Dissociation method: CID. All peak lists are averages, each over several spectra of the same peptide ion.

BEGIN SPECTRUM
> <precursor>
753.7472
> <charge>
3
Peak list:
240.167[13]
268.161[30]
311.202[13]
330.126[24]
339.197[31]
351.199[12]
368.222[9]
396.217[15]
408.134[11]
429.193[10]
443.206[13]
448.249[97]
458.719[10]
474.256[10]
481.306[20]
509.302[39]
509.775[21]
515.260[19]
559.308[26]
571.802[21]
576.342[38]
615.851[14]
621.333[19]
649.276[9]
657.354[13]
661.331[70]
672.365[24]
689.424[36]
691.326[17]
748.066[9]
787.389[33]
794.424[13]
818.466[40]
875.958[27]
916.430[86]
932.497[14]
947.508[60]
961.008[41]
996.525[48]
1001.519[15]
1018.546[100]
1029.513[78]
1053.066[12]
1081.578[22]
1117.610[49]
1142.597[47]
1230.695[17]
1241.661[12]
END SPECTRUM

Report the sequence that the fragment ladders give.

The neutral mass calculated from the precursor m/z 753.7472 and charge 3+ is 2258.220 Da.

y ladder from the C-terminus, baseline water + proton = 19.018:
y? 351.199: +332.181 = a gap (residues unknown)
y? 448.249: +97.050 = P
y? 576.342: +128.093 = K
y? 689.424: +113.082 = L/I
y? 818.466: +129.042 = E
y? 947.508: +129.042 = E
y? 1018.546: +71.038 = A
y? 1117.610: +99.064 = V
y? 1230.695: +113.085 = L/I
What is left from the last y ion to MH+: 1028.53 = a gap (residues unknown)

For the b series, read from the N-terminus and start from a proton (1.007):
b? 268.161: +267.154 = a gap (residues unknown)
b? 339.197: +71.036 = A
b? 396.217: +57.020 = G
b? 509.302: +113.085 = L/I
b? 672.365: +163.063 = Y
b? 787.389: +115.024 = D
b? 916.430: +129.041 = E
b? 1029.513: +113.083 = L/I
b? 1142.597: +113.084 = L/I
b? 1241.661: +99.064 = V

Together the steps give [267.154 Da]AGLYDELLVAEELKP[332.181 Da], with each open stretch written as its mass. L stands for leucine or isoleucine, which have the same mass.

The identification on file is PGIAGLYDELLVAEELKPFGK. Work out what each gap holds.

267.154 Da is PGI, whose residues add up to 267.158.
332.181 Da is FGK, whose residues add up to 332.185.
Its calculated mass is 2258.220 Da, and the precursor gives 2258.220.

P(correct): 0.99
Interpreted peaks: 351.199 (y3) | 448.249 (y4) | 576.342 (y5) | 689.424 (y6) | 818.466 (y7) | 947.508 (y8) | 474.256 (y8++) | 1018.546 (y9) | 509.775 (y9++) | 1117.610 (y10) | 559.308 (y10++) | 1230.695 (y11) | 615.851 (y11++) | 794.424 (y14++) | 875.958 (y15++) | 932.497 (y16++) | 961.008 (y17++) | 996.525 (y18++) | 1053.066 (y19++) | 1081.578 (y20++) | 268.161 (b3) | 339.197 (b4) | 396.217 (b5) | 509.302 (b6) | 672.365 (b7) | 787.389 (b8) | 916.430 (b9) | 1029.513 (b10) | 1142.597 (b11) | 1241.661 (b12) | 1001.519 (y9-NH3) | 240.167 (a3) | 311.202 (a4) | 368.222 (a5) | 481.306 (a6) | 748.066 (precursor-NH3+++) | 330.126 (internal AEE) | 408.134 (internal YDE) | 429.193 (internal VAEE) | 443.206 (internal AEEL)